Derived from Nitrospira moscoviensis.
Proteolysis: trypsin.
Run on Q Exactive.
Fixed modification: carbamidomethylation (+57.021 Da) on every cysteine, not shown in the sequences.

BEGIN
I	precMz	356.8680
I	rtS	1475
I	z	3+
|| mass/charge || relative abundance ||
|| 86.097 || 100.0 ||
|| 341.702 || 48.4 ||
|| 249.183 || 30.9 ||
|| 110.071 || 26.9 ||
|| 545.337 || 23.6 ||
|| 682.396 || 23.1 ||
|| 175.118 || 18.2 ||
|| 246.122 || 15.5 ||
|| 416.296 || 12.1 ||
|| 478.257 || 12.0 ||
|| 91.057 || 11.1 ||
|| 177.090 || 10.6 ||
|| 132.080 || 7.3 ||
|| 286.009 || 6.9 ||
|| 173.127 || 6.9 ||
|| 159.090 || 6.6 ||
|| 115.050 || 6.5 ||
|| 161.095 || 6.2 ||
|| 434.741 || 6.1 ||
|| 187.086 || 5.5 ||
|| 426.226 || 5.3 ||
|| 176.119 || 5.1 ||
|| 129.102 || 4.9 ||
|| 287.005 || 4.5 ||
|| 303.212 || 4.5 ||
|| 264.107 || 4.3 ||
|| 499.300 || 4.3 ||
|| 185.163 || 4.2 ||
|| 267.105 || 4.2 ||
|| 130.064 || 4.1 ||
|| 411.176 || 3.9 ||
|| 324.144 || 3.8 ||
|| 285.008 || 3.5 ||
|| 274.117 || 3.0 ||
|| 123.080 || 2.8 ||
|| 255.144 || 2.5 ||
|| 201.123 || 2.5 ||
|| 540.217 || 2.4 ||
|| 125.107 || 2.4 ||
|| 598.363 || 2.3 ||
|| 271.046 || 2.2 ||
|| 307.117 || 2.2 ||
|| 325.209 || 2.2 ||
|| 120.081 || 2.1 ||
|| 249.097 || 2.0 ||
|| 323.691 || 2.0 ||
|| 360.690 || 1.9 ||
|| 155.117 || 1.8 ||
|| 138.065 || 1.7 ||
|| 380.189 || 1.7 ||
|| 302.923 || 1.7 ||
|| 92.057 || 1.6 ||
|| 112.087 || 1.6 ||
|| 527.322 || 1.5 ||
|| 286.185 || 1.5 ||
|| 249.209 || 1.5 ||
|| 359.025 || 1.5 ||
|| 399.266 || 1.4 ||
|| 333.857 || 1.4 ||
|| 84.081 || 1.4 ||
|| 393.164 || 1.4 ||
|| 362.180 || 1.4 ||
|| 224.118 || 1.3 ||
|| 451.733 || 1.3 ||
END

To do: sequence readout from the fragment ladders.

A neutral mass of 1067.582 Da follows from the precursor at m/z 356.8680 with charge 3+.

y ladder as read from the C-terminus, with water plus a proton (19.018) as the base:
y1 175.118: +156.100 = R
y2 303.212: +128.094 = K
y3 416.296: +113.084 = L/I
y4 545.337: +129.041 = E
y5 682.396: +137.059 = H
Gap from the last y ion to MH+: 386.19 = unidentified residues

What the steps support is [386.19]HELKR; they leave the rest open. Mass does not tell L from I, so L stands for either.

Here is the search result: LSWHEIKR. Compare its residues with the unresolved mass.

Gap 386.19 -> LSW (386.195)
Its calculated mass is 1067.588 Da, and the precursor gives 1067.582.

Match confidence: near certain, 99%
Peaks accounted for:
y1: 175.118
y2: 303.212
y3: 416.296
y4: 545.337
y5: 682.396
y5++: 341.702
y6++: 434.741
y7++: 478.257
b2: 201.123
y2-NH3: 286.185
y3-NH3: 399.266
y4-H2O: 527.322
y6-NH3++: 426.226
a2: 173.127
int. SW-CO: 246.122
int. HE-H2O: 249.097
int. HE: 267.105
int. SW: 274.117
int. WH: 324.144
int. HEI-H2O: 362.180
int. HEI: 380.189
int. SWH-H2O: 393.164
int. SWH: 411.176
int. SWHE: 540.217
imm. K-NH3: 84.081
imm. L/I: 86.097
imm. H: 110.071
imm. R-NH3: 112.087
imm. W: 159.090